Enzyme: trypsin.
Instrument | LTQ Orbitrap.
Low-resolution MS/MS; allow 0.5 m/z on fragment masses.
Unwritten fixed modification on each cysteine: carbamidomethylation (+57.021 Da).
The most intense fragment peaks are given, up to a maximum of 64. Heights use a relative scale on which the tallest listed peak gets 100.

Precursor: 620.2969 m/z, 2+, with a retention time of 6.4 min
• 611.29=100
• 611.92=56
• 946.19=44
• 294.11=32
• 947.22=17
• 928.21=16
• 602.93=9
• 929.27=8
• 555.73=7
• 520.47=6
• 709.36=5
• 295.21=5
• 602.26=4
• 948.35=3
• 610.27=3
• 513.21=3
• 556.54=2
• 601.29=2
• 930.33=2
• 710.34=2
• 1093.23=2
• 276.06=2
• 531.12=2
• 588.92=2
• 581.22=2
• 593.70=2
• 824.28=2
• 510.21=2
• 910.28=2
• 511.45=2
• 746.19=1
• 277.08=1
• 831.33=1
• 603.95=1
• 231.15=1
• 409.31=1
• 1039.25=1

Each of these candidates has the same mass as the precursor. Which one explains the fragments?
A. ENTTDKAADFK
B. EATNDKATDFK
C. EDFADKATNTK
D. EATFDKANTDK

The peptide is EATNDKATDFK (B). For the b and y ions, the match counts are 7 for A, 13 for B, 2 for C and 4 for D.

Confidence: near certain, 99%
Fragment assignments:
ion	m/z
y2	294.11
y4	510.21
y6	709.36
y9(2+)	520.47
y10(2+)	555.73
b5	531.12
b8	831.33
b9	946.19
y2-H2O	276.06
b5-H2O	513.21
b9-H2O	928.21
prec-H2O(2+)	611.29
y6 iso1	710.34
b9 iso1	947.22